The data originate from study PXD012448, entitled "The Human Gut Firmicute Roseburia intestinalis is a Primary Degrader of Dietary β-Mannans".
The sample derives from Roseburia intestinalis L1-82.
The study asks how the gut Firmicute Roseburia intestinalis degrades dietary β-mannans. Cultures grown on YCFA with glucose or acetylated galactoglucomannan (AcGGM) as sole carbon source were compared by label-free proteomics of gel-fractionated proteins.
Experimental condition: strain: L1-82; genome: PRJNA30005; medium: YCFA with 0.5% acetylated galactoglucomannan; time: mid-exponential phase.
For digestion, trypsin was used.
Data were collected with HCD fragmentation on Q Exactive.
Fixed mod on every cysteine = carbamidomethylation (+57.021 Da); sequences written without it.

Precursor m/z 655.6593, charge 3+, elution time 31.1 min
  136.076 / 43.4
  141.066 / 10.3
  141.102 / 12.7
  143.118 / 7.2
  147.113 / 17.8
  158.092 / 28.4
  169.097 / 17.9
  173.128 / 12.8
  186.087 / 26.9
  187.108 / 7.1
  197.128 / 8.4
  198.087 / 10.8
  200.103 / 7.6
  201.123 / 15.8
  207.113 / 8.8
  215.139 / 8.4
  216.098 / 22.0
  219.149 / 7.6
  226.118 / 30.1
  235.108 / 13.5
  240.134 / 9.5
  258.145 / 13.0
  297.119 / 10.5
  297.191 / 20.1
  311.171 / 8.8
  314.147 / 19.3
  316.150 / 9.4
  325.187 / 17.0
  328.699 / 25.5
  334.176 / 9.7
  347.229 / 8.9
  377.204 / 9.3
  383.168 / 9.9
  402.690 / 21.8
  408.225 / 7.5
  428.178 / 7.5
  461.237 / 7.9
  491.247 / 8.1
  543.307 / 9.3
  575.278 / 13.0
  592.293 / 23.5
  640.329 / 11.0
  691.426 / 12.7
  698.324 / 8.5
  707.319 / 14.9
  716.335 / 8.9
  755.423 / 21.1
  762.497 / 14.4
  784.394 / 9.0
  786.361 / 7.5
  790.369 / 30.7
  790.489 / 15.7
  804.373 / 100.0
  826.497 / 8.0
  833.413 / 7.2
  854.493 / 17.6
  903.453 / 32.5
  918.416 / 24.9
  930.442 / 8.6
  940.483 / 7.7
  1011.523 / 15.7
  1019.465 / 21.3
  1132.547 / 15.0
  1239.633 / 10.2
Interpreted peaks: 804.373 -> y7+, 158.092 -> a2+, 186.087 -> b2+, 918.416 -> y8+, 592.293 -> y5+, 402.690 -> y7++, 1019.465 -> y9+, 314.147 -> b3+, 147.113 -> y1+, 1132.547 -> y10+, 707.319 -> y6+, 258.145 -> y2-H2O+, 297.119 -> b3-NH3+, 383.168 -> b4-H2O+, 334.176 -> internal VSF, 377.204 -> y3+, 716.335 -> b7-H2O+, 491.247 -> y4+, 786.361 -> y7-H2O+, 428.178 -> internal TNPD, 833.413 -> b8+
Hits:
- NAQSVSFVLTNPDTNTEK - 99%
Formula: C83H133N23O32
Calculated mass: 1963.9487 Da
Explained intensity: 40%
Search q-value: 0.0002
Measured neutral mass: 1963.956 Da
Order not shown by the fragments: N1-A2, S4-V8, T16-E17